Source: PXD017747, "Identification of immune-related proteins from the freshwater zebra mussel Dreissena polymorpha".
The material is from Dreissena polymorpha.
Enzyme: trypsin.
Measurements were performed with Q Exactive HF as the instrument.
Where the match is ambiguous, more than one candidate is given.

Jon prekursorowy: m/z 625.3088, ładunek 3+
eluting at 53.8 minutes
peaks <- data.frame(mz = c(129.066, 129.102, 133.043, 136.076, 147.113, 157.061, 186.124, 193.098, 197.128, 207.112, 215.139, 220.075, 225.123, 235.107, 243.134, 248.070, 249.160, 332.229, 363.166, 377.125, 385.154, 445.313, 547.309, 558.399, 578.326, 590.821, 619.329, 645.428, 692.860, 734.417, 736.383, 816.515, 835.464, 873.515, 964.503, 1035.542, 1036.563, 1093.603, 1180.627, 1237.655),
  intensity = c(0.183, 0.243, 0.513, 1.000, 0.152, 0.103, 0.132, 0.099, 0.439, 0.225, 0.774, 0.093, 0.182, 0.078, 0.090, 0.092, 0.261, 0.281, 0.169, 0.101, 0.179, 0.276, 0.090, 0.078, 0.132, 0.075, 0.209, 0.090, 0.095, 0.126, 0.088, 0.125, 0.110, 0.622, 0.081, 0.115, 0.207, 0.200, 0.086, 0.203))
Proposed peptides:
- EIC(cam)SFGSGYGGNSILGKK, 50%
- EIC(cam)SFGSGYGGNSLLGKK, 50%
Precursor neutral mass: 1872.905 Da
Peaks accounted for for the first candidate: 129.102 (y1-H2O); 133.043 (imm C(cam)); 136.076 (imm Y); 147.113 (y1); 186.124 (internal GK); 207.112 (internal SF-CO); 215.139 (a2); 220.075 (internal C(cam)S-CO); 225.123 (b2-H2O); 235.107 (internal SF); 243.134 (b2); 248.070 (internal C(cam)S); 332.229 (y3); 385.154 (b3-H2O); 445.313 (y4); 547.309 (y11^2); 558.399 (y5); 590.821 (y12^2); 619.329 (y13^2); 645.428 (y6); 692.860 (y14^2); 736.383 (y15^2); 873.515 (y9); 1036.563 (y10); 1093.603 (y11); 1180.627 (y12); 1237.655 (y13)